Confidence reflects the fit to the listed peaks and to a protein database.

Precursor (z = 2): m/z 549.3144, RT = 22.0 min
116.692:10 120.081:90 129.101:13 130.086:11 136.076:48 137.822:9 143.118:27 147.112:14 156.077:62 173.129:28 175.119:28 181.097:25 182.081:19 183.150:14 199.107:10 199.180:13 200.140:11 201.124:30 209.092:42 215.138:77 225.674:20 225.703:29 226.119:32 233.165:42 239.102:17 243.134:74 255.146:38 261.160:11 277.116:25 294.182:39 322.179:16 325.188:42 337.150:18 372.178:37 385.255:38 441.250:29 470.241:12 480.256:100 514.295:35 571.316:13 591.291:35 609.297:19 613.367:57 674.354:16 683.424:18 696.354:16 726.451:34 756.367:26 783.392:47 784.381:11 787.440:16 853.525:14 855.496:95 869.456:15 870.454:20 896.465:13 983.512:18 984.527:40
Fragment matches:
ion	m/z
y1	175.119
y3	385.255
y4	514.295
y5	613.367
y6	726.451
y7	855.496
y8	984.527
b2	243.134
b3	372.178
a2	215.138
First choice: IEEIVEPLR
Assignment confidence: secure
PTMs: none; Calculated mass: 1096.6128 Da; Precursor mass error: +1.3 ppm; Protein: UDP-glucuronic acid decarboxylase 1 (Uxs1, Q91XL3); Residues: 55-63; Organism: Mus musculus; Stretches of unproven order: P7-L8

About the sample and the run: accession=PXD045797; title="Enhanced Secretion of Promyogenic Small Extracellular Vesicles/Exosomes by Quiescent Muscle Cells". Sampled organism(s): Mus musculus. The sample: strain: C2C12A2 myoblast subclone; material: small extracellular vesicles (exosomes) from culture supernatant; extract: ultracentrifugation exosome pellet, SDS-PAGE in-gel trypsin digest. The protease used was trypsin. Fragmentation by HCD; spectra measured on Orbitrap Exploris 240.